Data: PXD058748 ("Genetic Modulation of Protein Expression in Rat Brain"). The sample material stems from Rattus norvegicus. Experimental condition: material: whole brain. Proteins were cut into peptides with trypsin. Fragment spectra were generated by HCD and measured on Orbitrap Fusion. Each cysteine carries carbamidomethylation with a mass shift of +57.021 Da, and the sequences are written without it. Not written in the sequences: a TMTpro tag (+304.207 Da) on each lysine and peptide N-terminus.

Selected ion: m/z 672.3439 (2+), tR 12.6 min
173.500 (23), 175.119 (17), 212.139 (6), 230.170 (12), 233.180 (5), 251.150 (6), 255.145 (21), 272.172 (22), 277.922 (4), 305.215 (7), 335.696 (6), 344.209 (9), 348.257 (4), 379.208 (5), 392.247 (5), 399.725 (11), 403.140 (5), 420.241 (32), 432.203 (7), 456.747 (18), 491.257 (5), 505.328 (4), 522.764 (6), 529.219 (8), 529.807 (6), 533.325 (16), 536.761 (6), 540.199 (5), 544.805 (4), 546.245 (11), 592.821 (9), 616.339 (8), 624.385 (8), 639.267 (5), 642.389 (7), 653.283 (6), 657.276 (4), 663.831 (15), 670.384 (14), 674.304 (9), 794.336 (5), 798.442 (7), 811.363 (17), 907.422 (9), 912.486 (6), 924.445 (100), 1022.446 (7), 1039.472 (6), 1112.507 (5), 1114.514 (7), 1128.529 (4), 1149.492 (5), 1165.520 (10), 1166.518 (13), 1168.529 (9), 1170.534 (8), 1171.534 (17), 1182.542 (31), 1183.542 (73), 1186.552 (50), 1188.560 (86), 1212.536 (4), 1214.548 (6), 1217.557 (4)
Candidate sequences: {"DLHQNCPR": "99%"}
PTMs: only the fixed ones | Molecular formula: C49[13C]7H91N17[15N]2O17S | Theoretical neutral mass: 1342.6737 Da | Precursor error: -0.3 ppm | Backbone bonds with an ion: 7 of 7
Fragment matches:
175.119 y1
272.172 y2
432.203 y3
546.245 y4
674.304 y5
811.363 y6
924.445 y7
420.241 b1
533.325 b2
670.384 b3
798.442 b4
399.725 b4²⁺
912.486 b5
456.747 b5²⁺
536.761 b6²⁺
255.145 y2-NH3
529.219 y4-NH3
657.276 y5-NH3
794.336 y6-NH3
907.422 y7-NH3
392.247 a1
505.328 a2
642.389 a3
663.831 precursor-NH3²⁺
251.150 internal-LH
379.208 internal-LHQ
403.140 internal-QNC
540.199 internal-HQNC
305.215 cleaved tag